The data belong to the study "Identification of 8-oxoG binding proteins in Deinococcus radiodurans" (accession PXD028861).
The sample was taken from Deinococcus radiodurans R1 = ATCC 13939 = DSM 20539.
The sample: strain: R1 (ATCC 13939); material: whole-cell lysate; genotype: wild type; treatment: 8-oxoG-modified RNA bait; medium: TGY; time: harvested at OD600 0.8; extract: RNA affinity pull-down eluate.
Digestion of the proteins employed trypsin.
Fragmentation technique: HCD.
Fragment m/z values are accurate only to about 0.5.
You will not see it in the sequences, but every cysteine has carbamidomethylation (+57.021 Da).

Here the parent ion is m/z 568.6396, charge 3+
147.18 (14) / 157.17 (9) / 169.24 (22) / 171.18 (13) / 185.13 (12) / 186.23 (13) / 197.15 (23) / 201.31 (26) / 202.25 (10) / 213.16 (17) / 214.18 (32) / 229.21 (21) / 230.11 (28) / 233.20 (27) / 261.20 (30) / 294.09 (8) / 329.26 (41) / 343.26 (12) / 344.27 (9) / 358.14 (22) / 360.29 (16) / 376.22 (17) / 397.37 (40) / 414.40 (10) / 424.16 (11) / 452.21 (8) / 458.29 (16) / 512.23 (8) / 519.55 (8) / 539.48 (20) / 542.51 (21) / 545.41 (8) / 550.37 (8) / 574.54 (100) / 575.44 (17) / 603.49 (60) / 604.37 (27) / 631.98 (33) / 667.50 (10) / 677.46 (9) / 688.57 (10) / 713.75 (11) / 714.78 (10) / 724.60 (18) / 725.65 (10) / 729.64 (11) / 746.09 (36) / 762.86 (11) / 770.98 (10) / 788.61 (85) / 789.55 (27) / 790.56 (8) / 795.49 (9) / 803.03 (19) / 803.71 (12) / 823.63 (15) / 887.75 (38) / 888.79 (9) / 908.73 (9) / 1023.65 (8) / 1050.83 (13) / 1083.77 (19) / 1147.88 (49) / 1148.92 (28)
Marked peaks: 147.18 (y1), 603.49 (y5), 788.61 (y7), 887.75 (y8), 1050.83 (y9), 1147.88 (y10), 574.54 (y10²⁺), 631.98 (y11²⁺), 688.57 (y12²⁺), 746.09 (y13²⁺), 803.03 (y14²⁺), 214.18 (b2), 329.26 (b3), 542.51 (b10-H2O²⁺), 186.23 (a2), 197.15 (b2-NH3 or y3²⁺), 604.37 (y5 isotope), 789.55 (y7 isotope), 888.79 (y8 isotope), 1148.92 (y10 isotope)
Peptide candidates:
#1 VNDLDPYVGKPLM[Oxidation]VK | 99%
PTMs: oxidation on M13
Chemical formula: C77H126N18O23S
Monoisotopic mass: 1702.8964 Da
Cleavages seen: 10 of 14
Source protein: Small ribosomal subunit protein bS1 (DR_1983, Q9RSY6)